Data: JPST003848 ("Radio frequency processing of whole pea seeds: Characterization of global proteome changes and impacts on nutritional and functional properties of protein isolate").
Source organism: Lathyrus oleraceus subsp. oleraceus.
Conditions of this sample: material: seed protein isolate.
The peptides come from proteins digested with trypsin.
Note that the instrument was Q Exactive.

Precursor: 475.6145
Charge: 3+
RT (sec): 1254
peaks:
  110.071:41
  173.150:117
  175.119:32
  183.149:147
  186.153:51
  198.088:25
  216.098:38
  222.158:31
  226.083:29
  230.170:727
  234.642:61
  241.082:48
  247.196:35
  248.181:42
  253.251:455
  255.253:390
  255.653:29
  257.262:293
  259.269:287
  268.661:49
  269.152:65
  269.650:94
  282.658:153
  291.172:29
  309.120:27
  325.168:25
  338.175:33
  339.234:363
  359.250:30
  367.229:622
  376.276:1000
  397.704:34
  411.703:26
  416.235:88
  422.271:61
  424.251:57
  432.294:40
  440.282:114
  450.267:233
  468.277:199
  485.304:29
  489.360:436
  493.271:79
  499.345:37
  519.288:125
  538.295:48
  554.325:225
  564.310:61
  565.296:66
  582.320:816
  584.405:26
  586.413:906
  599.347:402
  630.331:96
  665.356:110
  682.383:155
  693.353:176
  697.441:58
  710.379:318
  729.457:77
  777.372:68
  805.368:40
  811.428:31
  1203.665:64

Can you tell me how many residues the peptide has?
Residues: 8.

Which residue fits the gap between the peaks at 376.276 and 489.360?
With a residue mass of 113.084, leucine or isoleucine (L/I) matches the gap of 113.084.

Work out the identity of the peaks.
376.276 (y1), 489.360 (y2), 586.413 (y3), 367.229 (b1), 468.277 (b2), 234.642 (b2++), 582.320 (b3), 710.379 (b4), 359.250 (y1-NH3), 697.441 (y4-H2O), 450.267 (b2-H2O), 564.310 (b3-H2O), 565.296 (b3-NH3), 282.658 (b3-H2O++), 693.353 (b4-NH3), 411.703 (b5-NH3++), 339.234 (a1), 440.282 (a2), 554.325 (a3), 682.383 (a4), 198.088 (int. TN-H2O), 216.098 (int. TN), 110.071 (H immonium), 230.170 (tag ion)

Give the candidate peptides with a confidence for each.
(tmt)-HTNQEPIK(tmt)
Match probability: 99%
Alternative assignments: none in contention

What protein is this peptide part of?
SMP domain-containing protein (KIW84_065611, A0A9D4WDI4, Pisum sativum), residues 9 to 16.

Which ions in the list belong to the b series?
b1, b2, b3 and b4.

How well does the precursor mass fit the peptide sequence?
With a calculated m/z of 475.6136, the error comes to +1.9 ppm.